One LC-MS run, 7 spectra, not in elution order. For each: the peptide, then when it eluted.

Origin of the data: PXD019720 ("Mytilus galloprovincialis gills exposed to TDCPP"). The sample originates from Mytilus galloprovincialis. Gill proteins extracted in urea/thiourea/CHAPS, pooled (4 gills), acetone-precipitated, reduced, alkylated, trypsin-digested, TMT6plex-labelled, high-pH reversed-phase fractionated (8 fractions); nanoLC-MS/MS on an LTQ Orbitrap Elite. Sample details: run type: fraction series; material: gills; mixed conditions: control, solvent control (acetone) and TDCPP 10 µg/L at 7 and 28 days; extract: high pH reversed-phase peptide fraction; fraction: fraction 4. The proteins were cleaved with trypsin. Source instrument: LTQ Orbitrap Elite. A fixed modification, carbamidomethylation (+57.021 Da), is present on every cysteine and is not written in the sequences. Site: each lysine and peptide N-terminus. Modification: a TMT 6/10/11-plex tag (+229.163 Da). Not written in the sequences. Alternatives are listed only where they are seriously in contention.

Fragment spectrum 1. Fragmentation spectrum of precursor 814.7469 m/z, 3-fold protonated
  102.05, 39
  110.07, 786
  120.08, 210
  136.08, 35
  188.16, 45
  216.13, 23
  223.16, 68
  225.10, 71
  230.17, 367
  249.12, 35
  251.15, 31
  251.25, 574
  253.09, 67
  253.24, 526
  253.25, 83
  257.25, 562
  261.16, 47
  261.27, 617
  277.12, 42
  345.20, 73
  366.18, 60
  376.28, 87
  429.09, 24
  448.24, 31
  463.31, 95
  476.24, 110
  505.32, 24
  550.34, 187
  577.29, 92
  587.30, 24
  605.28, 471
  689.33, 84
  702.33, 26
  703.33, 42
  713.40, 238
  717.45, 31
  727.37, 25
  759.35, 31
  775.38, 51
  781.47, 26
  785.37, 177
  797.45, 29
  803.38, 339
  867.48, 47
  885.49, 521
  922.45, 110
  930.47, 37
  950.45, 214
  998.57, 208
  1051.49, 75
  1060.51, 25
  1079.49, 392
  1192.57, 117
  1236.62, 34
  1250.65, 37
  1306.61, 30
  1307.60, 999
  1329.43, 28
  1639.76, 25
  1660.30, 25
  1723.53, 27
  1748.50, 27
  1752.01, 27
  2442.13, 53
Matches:
- DMEPTFELDHLATYSSK [99%]
Fragment assignments:
m/z 102.05: E immonium
m/z 110.07: H immonium
m/z 120.08: F immonium
m/z 136.08: Y immonium
m/z 223.16: internal HL-CO
m/z 225.10: internal DH-CO
m/z 230.17: whole tag
m/z 249.12: internal TF
m/z 251.15: internal HL
m/z 253.09: internal DH
m/z 277.12: internal FE
m/z 345.20: b1
m/z 366.18: internal LDH
m/z 376.28: y1
m/z 448.24: a2
m/z 463.31: y2
m/z 476.24: b2
m/z 550.34: y3
m/z 577.29: a3
m/z 605.28: b3
m/z 702.33: b4
m/z 703.33: internal PTFELD
m/z 713.40: y4
m/z 775.38: a5
m/z 785.37: b5-H2O
m/z 803.38: b5
m/z 867.48: y6-H2O
m/z 885.49: y6
m/z 922.45: a6
m/z 950.45: b6
m/z 998.57: y7
m/z 1051.49: a7
m/z 1079.49: b7
m/z 1192.57: b8
m/z 1250.65: y9
m/z 1307.60: b9
Elution time: 152.2 minutes

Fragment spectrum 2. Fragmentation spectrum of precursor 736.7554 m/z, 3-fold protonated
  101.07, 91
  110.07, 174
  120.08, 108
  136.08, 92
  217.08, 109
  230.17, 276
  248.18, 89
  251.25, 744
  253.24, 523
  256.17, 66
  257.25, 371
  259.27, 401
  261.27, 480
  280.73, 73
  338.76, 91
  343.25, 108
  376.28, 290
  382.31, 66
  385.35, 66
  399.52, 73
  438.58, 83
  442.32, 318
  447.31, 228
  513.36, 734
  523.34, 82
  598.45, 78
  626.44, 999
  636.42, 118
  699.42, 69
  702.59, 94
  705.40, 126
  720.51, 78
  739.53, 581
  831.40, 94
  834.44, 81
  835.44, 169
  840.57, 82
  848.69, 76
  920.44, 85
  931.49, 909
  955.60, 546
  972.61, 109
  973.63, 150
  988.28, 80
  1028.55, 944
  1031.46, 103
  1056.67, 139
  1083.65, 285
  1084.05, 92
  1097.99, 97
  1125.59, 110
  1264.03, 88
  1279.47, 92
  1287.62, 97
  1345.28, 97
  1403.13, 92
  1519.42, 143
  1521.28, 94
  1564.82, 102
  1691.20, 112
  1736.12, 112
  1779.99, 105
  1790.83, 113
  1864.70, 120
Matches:
- LVALITDQPPPEEEAK [99%]
Fragment assignments:
m/z 101.07: Q immonium
m/z 217.08: internal TD
m/z 230.17: whole tag
m/z 343.25: b1
m/z 376.28: y1
m/z 442.32: b2
m/z 447.31: y2
m/z 513.36: b3
m/z 598.45: a4
m/z 626.44: b4
m/z 705.40: y4
m/z 739.53: b5
m/z 834.44: y5
m/z 840.57: b6
m/z 931.49: y6
m/z 955.60: b7
m/z 1028.55: y7
m/z 1083.65: b8
m/z 1125.59: y8
m/z 1564.82: y12-H2O
Elution time: 160.1 minutes

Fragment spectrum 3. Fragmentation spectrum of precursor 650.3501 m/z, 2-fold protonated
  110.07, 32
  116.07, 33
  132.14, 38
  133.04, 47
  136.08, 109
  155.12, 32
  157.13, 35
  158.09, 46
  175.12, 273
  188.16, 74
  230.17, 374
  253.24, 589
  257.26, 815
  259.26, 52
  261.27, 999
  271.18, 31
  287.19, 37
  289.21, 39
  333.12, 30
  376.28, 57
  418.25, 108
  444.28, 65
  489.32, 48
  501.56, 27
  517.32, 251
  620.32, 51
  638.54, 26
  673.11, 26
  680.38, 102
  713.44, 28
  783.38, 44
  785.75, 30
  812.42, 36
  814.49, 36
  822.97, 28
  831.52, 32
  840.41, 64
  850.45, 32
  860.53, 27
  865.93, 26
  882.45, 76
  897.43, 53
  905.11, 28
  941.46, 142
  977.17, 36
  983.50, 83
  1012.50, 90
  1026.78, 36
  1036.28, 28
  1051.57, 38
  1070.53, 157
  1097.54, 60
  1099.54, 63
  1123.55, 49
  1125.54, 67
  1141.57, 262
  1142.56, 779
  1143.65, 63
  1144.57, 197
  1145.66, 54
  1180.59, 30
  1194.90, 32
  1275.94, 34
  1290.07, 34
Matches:
- STVYCTAIR [99%]
Fragment assignments:
m/z 133.04: C(cam) immonium
m/z 136.08: Y immonium
m/z 158.09: y1-NH3
m/z 175.12: y1
m/z 230.17: whole tag
m/z 271.18: y2-NH3
m/z 289.21: a1
m/z 333.12: internal CTA
m/z 418.25: b2
m/z 489.32: a3
m/z 517.32: b3
m/z 620.32: y5
m/z 680.38: b4
m/z 783.38: y6
m/z 812.42: a5
m/z 840.41: b5
m/z 882.45: y7
m/z 941.46: b6
m/z 983.50: y8
m/z 1012.50: b7
Elution time: 75.7 minutes

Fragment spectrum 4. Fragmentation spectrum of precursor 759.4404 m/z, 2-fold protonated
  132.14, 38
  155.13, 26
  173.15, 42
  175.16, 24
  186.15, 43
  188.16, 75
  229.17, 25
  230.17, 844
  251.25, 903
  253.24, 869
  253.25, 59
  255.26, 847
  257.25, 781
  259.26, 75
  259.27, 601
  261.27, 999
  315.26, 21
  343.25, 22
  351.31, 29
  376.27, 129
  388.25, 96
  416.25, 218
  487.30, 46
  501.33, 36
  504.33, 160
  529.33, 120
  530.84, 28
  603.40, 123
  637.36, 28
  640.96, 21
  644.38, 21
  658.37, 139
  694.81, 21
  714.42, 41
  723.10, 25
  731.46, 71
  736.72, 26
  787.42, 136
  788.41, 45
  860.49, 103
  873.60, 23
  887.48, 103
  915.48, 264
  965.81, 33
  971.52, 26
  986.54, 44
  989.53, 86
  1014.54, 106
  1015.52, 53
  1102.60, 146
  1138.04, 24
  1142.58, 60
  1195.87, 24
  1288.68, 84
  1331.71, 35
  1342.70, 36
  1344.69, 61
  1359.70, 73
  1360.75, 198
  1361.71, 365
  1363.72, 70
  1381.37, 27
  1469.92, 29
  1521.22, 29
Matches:
- WLEEQVQK [99%]
Fragment assignments:
m/z 230.17: whole tag
m/z 376.27: y1
m/z 388.25: a1
m/z 416.25: b1
m/z 487.30: y2-NH3
m/z 504.33: y2
m/z 529.33: b2
m/z 603.40: y3
m/z 658.37: b3
m/z 731.46: y4
m/z 787.42: b4
m/z 887.48: a5
m/z 915.48: b5
m/z 1014.54: b6
Elution time: 122.5 minutes

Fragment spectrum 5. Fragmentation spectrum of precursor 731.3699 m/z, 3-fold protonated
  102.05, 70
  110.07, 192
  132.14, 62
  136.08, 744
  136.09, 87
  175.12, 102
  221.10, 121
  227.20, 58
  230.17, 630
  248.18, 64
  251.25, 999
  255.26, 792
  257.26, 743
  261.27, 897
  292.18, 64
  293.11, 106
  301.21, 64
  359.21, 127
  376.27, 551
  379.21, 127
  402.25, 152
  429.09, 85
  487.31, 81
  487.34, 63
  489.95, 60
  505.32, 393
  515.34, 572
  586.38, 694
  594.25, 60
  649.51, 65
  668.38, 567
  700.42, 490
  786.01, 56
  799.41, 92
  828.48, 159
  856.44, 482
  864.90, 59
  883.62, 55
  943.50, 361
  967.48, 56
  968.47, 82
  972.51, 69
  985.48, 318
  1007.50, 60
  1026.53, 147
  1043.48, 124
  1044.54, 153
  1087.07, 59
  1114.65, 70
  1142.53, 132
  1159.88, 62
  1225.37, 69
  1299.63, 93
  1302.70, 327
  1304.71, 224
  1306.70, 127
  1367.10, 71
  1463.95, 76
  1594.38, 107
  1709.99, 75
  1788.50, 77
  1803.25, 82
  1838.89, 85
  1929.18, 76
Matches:
- ATLANQDTYEGMYEK [99%]
Fragment assignments:
m/z 102.05: E immonium
m/z 136.08: Y immonium
m/z 230.17: whole tag
m/z 293.11: internal YE
m/z 301.21: b1
m/z 376.27: y1
m/z 402.25: b2
m/z 487.31: y2-H2O
m/z 487.34: a3
m/z 505.32: y2
m/z 515.34: b3
m/z 586.38: b4
m/z 668.38: y3
m/z 700.42: b5
m/z 799.41: y4
m/z 828.48: b6
m/z 856.44: y5
m/z 943.50: b7
m/z 985.48: y6
m/z 1026.53: b8-H2O
m/z 1044.54: b8
Elution time: 120.8 minutes

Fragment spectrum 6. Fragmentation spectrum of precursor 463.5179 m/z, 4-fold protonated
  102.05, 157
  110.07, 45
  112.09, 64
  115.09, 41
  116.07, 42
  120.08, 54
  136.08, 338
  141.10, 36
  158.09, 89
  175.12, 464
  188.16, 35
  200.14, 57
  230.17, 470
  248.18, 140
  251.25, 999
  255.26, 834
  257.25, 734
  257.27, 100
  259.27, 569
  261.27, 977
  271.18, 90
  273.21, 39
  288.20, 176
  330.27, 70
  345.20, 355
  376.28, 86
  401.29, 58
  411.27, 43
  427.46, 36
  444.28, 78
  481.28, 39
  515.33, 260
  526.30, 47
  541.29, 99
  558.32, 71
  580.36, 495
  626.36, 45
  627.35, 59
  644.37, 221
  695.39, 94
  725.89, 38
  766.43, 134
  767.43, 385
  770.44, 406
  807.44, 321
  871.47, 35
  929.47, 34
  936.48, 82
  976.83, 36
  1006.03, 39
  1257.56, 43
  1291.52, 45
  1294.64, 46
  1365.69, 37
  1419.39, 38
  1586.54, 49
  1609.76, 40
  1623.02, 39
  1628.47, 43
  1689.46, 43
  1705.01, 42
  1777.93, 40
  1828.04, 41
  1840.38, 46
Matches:
- GRDKEYENIIR [99%]
Fragment assignments:
m/z 102.05: E immonium
m/z 112.09: R-NH3 immonium
m/z 136.08: Y immonium
m/z 158.09: y1-NH3
m/z 175.12: y1
m/z 230.17: whole tag
m/z 271.18: y2-NH3
m/z 288.20: y2
m/z 401.29: y3
m/z 515.33: y4
m/z 541.29: b3-NH3
m/z 558.32: b3
m/z 626.36: y5-H2O
m/z 627.35: y5-NH3
m/z 644.37: y5
m/z 725.89: b8 2+
m/z 807.44: y6
m/z 936.48: y7
Elution time: 67.5 minutes

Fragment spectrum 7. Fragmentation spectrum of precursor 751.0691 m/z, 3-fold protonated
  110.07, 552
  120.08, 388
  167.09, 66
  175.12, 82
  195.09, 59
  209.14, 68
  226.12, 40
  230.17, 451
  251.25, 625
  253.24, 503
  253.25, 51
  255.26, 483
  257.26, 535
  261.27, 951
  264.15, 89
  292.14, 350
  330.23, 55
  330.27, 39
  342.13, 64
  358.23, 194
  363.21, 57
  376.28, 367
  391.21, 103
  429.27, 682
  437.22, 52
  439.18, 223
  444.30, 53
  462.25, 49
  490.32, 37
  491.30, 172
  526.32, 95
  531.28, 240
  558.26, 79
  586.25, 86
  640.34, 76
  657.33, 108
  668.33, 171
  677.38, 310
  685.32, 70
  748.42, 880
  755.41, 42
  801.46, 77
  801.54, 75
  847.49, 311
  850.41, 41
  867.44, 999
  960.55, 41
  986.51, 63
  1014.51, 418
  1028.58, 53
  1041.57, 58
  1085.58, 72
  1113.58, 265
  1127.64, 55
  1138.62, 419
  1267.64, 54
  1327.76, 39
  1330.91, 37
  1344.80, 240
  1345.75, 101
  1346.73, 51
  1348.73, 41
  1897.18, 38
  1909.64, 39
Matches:
- QAPPEDFVPGHVAWDK [99%]
Fragment assignments:
m/z 110.07: H immonium
m/z 120.08: F immonium
m/z 167.09: internal GH-CO
m/z 195.09: internal GH
m/z 230.17: whole tag
m/z 292.14: internal PGH
m/z 330.23: a1
m/z 342.13: internal PED
m/z 358.23: b1
m/z 376.28: y1
m/z 391.21: internal VPGH
m/z 429.27: b2
m/z 439.18: internal PPED
m/z 462.25: internal PGHVA
m/z 491.30: y2
m/z 526.32: b3
m/z 586.25: internal PPEDF
m/z 677.38: y3
m/z 685.32: internal PPEDFV
m/z 748.42: y4
m/z 847.49: y5
m/z 850.41: b6-NH3
m/z 867.44: b6
m/z 986.51: a7
m/z 1014.51: b7
m/z 1041.57: y7
m/z 1085.58: a8
m/z 1113.58: b8
m/z 1138.62: y8
Elution time: 131.5 minutes